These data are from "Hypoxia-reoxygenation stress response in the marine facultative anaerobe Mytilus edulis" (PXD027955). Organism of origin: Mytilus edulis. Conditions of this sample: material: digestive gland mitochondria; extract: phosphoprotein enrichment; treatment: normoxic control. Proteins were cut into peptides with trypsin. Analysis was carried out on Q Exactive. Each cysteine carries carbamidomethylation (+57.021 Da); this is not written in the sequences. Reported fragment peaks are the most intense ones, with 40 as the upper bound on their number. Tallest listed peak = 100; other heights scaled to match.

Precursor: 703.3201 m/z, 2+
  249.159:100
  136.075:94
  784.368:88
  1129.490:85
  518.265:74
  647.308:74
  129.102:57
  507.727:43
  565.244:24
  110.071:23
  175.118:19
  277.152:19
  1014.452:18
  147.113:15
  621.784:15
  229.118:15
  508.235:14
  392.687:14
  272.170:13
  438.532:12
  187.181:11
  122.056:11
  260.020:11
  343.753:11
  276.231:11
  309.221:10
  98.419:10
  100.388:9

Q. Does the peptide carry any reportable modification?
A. Modifications to report: none.

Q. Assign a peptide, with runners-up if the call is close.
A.
1. YIDTEHEGSQAR	99%

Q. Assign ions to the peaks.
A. {"imm(H)": 110.071, "imm(Y)": 136.075, "y(1)": 175.118, "int ID": 229.118, "a(2)": 249.159, "b(2)": 277.152, "y(7)(2+)": 392.687, "y(9)(2+)": 507.727, "y(5)": 518.265, "y(10)(2+)": 565.244, "y(11)(2+)": 621.784, "y(6)": 647.308, "y(7)": 784.368, "y(9)": 1014.452, "y(10)": 1129.490}

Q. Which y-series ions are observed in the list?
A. y1, y5, y6, y7, y9, y10 and y11.

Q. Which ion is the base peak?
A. m/z 249.159: a(2), the first 2 residues (YI), charge 1+, minus CO.

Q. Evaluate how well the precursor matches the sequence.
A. We calculate m/z 703.3208, so the error is -0.9 ppm.